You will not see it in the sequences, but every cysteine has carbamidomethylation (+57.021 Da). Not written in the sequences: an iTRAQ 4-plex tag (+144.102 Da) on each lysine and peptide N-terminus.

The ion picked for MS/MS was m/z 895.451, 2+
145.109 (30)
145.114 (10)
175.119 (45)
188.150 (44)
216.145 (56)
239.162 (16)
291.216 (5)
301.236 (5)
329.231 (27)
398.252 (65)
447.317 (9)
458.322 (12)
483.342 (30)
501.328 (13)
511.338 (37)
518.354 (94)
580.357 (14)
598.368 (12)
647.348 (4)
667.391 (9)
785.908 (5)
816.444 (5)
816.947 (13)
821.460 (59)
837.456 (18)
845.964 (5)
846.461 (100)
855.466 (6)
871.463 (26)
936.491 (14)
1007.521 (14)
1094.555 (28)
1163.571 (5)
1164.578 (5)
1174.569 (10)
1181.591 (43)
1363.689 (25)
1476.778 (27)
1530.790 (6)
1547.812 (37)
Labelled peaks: 175.119 -> y1 +R | 447.317 -> y2 +K | 518.354 -> y3 +A | 821.460 -> y6 +STD | 936.491 -> y7 +D | 1007.521 -> y8 +A | 1094.555 -> y9 +S | 1181.591 -> y10 +S | 216.145 -> b1 +A | 329.231 -> b2 +L | 501.328 -> y3-NH3 | 1163.571 -> y10-H2O | 1363.689 -> y12-H3PO4 | 1476.778 -> y13-H3PO4 | 398.252 -> b3-H3PO4 | 511.338 -> b4-H3PO4 | 598.368 -> b5-H3PO4 | 871.463 -> b8-H3PO4 | 1174.569 -> b11-H3PO4 | 188.150 -> a1 | 301.236 -> a2 | 846.461 -> p-H3PO4++ | 145.109 -> intact tag | 1164.578 -> y10-H2O isotope
Potential peptides: {"ALS(ph)LSSADSTDAKR": "very high, 99%"}
Calculated mass: 1788.8862 Da | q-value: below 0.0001 | Source protein: Protein PRRC2B (Prrc2b, Q7TPM1) | Observed mass: 1788.887 Da | Order taken from the database: S3-L4, S9-D11

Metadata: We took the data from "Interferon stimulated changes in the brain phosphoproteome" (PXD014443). The sample was prepared from Mus musculus. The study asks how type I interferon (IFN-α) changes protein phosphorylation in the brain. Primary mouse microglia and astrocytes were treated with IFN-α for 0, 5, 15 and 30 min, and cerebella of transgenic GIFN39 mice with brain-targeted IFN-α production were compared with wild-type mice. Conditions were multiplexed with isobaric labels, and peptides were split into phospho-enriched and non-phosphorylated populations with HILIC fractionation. Recorded for this sample: material: primary astrocytes; extract: singly phosphorylated peptides; fraction: 2. Peptides were generated by digestion with trypsin. Mass spectrometer: Q Exactive.